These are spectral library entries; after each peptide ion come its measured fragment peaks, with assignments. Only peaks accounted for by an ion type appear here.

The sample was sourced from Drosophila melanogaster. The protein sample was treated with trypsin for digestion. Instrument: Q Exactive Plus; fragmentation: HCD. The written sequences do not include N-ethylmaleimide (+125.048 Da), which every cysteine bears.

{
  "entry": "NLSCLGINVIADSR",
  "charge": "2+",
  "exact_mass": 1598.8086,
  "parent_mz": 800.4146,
  "peaks": [[175.119, 5, "y1"], [183.113, 12, "int(LS-H2O)"], [185.128, 3, "int(IA)"], [200.140, 92, "a2"], [201.124, 3, "int(LS)"], [211.108, 7, "b2-NH3"], [228.135, 65, "b2"], [262.151, 41, "y2"], [288.102, 4, "int(SC-CO)"], [297.156, 15, "b3-H2O"], [315.167, 14, "b3"], [316.097, 11, "int(SC)"], [377.178, 10, "y3"], [411.170, 6, "int(LSC-H2O)"], [429.181, 4, "int(LSC)"], [448.215, 21, "y4"], [486.203, 4, "int(SCLG)"], [525.213, 11, "b4-H2O"], [543.225, 6, "b4"], [561.300, 27, "y5"], [628.312, 3, "a5"], [639.283, 3, "b5-NH3"], [656.309, 5, "b5"], [660.368, 11, "y6"], [696.303, 5, "b6-NH3"], [713.329, 5, "b6"], [774.411, 49, "y7"], [791.410, 4, "prec-H2O++"], [826.414, 4, "b7"], [887.495, 19, "y8"], [944.517, 100, "y9"], [1057.600, 35, "y10"], [1285.658, 35, "y11"], [1355.676, 3, "y12-NH3"], [1372.691, 67, "y12"]]
}
Estimated confidence: secure

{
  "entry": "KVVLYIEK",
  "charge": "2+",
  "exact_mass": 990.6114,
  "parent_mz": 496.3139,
  "peaks": [[72.082, 9, "imm(V)"], [84.045, 3, "imm(E-H2O)"], [84.082, 66, "imm(K-NH3)"], [86.097, 49, "imm(L/I)"], [101.108, 7, "a1"], [102.056, 6, "imm(E)"], [129.103, 100, "y1-H2O"], [130.087, 8, "y1-NH3"], [136.076, 4, "imm(Y)"], [147.113, 19, "y1"], [210.160, 3, "b2-H2O"], [211.144, 7, "b2-NH3"], [228.171, 6, "b2"], [258.145, 6, "y2-H2O"], [276.156, 10, "y2"], [327.239, 4, "b3"], [376.224, 6, "int(VLY)"], [389.239, 6, "y3"], [475.293, 3, "int(VVLY)"], [487.800, 24, "prec-NH3++"], [552.303, 9, "y4"], [603.388, 6, "b5"], [665.388, 12, "y5"], [716.471, 5, "b6"], [764.456, 51, "y6"], [845.512, 3, "b7"], [863.524, 29, "y7"]]
}
Estimated confidence: secure

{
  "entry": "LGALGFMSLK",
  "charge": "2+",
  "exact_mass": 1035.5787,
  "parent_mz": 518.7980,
  "peaks": [[84.082, 4, "imm(K-NH3)"], [86.097, 100, "imm(L/I)"], [120.081, 5, "imm(F)"], [129.103, 4, "y1-H2O"], [130.087, 2, "y1-NH3"], [143.118, 5, "a2"], [147.113, 4, "y1"], [157.134, 7, "int(AL-CO)"], [171.113, 30, "b2"], [185.128, 4, "int(AL)"], [242.150, 29, "b3"], [260.197, 2, "y2"], [299.172, 2, "int(GALG)"], [327.239, 6, "a4"], [347.229, 4, "y3"], [355.234, 2, "b4"], [398.226, 2, "y7++"], [478.270, 3, "y4"], [625.338, 4, "y5"], [682.359, 30, "y6"], [795.444, 12, "y7"], [866.481, 9, "y8"], [923.502, 19, "y9"]]
}
Estimated confidence: secure